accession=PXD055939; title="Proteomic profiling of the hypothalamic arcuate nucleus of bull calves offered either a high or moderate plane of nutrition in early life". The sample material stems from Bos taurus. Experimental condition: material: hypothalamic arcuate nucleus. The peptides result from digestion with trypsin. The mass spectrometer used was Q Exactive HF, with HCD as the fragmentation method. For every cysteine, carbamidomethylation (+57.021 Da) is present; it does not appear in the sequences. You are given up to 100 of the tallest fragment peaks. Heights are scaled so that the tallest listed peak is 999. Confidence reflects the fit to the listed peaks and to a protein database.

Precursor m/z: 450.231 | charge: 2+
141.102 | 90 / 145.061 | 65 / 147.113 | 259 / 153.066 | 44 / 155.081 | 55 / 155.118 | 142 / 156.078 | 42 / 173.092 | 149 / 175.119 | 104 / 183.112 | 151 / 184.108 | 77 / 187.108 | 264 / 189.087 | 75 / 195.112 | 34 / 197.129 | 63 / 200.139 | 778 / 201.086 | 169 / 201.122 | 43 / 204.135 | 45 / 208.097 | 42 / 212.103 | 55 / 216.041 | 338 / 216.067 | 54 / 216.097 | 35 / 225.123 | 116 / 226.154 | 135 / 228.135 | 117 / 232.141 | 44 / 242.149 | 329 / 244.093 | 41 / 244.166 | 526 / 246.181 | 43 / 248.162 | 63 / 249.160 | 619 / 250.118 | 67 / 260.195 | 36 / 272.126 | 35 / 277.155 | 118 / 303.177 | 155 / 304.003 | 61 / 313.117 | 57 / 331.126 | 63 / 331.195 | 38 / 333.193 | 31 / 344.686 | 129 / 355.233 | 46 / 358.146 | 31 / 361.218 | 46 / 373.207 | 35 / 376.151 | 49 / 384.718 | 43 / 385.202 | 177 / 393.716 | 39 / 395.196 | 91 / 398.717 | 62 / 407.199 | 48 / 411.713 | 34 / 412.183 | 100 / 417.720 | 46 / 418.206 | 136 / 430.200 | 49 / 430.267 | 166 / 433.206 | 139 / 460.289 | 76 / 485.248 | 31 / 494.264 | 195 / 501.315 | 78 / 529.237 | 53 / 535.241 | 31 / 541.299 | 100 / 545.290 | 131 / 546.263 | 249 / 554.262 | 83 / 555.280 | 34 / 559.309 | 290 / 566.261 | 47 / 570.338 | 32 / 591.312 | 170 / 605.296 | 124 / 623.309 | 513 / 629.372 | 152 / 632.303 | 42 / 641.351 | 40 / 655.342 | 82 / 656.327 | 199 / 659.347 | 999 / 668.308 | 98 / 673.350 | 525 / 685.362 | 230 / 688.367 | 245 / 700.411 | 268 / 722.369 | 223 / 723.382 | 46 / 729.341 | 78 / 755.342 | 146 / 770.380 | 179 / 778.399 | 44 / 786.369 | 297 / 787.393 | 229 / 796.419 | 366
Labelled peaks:
| m/z | ion |
|---|---|
| 147.113 | y_1 |
| 248.162 | y_2 |
| 395.196 | y_3 |
| 494.264 | y_4 |
| 623.309 | y_5 |
| 786.369 | y_6 |
| 277.155 | b_2 |
| 331.195 | y_3-CH4SO |
| 430.267 | y_4-CH4SO |
| 559.309 | y_5-CH4SO |
| 605.296 | y_5-H2O |
| 722.369 | y_6-CH4SO |
| 249.160 | a_2 |
Interpretation: LYEVM[Oxidation]TK (0.99)
Explained intensity: 21%; Bond coverage: 6 of 6; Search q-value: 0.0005; Protein match: Amphiphysin (AMPH, A0A3Q1MHL4); Residues: 285-291; Protein's organism: Bos taurus; Precursor neutral mass: 898.447 Da; Stretches of unproven order: none